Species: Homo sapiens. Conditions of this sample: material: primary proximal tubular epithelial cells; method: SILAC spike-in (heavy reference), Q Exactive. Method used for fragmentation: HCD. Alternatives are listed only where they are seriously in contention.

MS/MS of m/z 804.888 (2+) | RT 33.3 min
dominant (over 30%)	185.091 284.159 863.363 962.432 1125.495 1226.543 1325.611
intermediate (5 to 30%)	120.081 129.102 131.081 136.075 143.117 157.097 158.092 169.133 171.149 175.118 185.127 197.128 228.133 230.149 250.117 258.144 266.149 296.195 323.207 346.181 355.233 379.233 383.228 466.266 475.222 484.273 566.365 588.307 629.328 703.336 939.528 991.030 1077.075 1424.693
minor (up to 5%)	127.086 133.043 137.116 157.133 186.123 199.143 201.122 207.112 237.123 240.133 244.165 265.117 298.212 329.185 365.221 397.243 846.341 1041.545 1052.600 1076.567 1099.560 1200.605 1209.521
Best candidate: SPVVTYVC[Carbamidomethyl]DLEGNR - 0.99
Matched intensity: 78%
Bonds covered: 11 of 13
From protein: Nicotinamide N-methyltransferase (NNMT, P40261)
Position in protein: 108-121
Observed mass: 1607.761 Da
Peak annotations: y1 at 175.12; y3 at 346.18; y4 at 475.22; y5 at 588.31; y6 at 703.34; y7 at 863.36; y8 at 962.43; y9 at 1125.50; y10 at 1226.54; y11 at 1325.61; b2 at 185.09; b3 at 284.16; b4 at 383.23; b5 at 484.27; y1-NH3 at 158.09; y7-NH3 at 846.34; y10-NH3 at 1209.52; b3-H2O at 266.15; b4-H2O at 365.22; b5-H2O at 466.27; b6-H2O at 629.33; a2 at 157.10; a4 at 355.23; PV-CO internal at 169.13; VV-CO internal at 171.15; PV internal at 197.13; VV internal at 199.14; VT internal at 201.12; TY-CO internal at 237.12; TY internal at 265.12; PVV internal at 296.20; PVVT internal at 397.24; imm C(cam) at 133.04; imm Y at 136.08